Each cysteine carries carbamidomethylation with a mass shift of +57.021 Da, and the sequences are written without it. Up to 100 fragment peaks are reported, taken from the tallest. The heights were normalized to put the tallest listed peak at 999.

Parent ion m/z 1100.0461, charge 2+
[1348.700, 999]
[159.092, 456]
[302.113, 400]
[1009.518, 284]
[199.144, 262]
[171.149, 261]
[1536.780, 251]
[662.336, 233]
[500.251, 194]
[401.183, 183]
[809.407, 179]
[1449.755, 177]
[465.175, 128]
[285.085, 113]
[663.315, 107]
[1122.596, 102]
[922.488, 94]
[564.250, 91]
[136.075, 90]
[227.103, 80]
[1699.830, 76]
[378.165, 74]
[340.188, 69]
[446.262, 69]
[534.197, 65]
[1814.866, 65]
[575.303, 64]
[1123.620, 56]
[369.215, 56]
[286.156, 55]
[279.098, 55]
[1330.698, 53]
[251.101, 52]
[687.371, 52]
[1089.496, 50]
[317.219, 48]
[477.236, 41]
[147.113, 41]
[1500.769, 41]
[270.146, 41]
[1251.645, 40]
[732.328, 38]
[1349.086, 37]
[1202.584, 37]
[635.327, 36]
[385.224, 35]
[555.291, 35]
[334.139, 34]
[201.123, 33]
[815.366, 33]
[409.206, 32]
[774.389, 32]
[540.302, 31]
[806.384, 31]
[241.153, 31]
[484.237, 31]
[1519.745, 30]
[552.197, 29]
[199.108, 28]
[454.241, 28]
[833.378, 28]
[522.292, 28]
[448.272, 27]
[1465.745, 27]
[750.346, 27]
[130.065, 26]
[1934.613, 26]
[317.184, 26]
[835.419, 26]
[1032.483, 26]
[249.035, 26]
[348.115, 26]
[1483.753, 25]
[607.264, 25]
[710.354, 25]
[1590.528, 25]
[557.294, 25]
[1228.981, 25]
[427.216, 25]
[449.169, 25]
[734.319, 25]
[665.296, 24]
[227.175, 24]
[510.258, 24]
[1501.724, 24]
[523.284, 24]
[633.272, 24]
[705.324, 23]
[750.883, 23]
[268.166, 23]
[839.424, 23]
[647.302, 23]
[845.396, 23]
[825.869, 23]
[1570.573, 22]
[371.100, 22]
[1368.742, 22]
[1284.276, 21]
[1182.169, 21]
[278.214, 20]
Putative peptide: VVWDYSTPEISLFSEEGLK
Confidence in the match: 0.99
PTMs: none | Calculated mass: 2198.0783 Da | Error: -0.3 ppm | Intensity explained: 74% | Backbone bonds with an ion: 16 of 18 | Observed mass: 2198.078 Da | Residues whose order the peaks leave open: G17-L18
Peak identities: imm(Y) at 136.075 | y1 at 147.113 | imm(W) at 159.092 | a2 at 171.149 | int. TP at 199.108 | b2 at 199.144 | int. IS at 201.123 | int. PE at 227.103 | int. YS at 251.101 | int. DY at 279.098 | int. VW at 286.156 | int. WD at 302.113 | y3 at 317.219 | int. PEI at 340.188 | b3 at 385.224 | int. VWD at 401.183 | int. PEIS at 427.216 | y4 at 446.262 | int. WDY at 465.175 | int. LFSE at 477.236 | b4 at 500.251 | int. PEISL at 540.302 | y5-H2O at 557.294 | y5 at 575.303 | y6 at 662.336 | b5 at 663.315 | int. PEISLF at 687.371 | b6 at 750.346 | y7 at 809.407 | b7-H2O at 833.378 | y8 at 922.488 | y9 at 1009.518 | y10 at 1122.596 | y11 at 1251.645 | y12-H2O at 1330.698 | y12 at 1348.700 | y13 at 1449.755 | b13-H2O at 1519.745 | y14 at 1536.780 | y15 at 1699.830 | y16 at 1814.866

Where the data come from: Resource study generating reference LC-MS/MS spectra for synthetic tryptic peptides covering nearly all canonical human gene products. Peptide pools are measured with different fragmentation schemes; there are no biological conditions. Experimental condition: run type: standard. Peptides were fragmented with HCD. Source: synthetic peptides.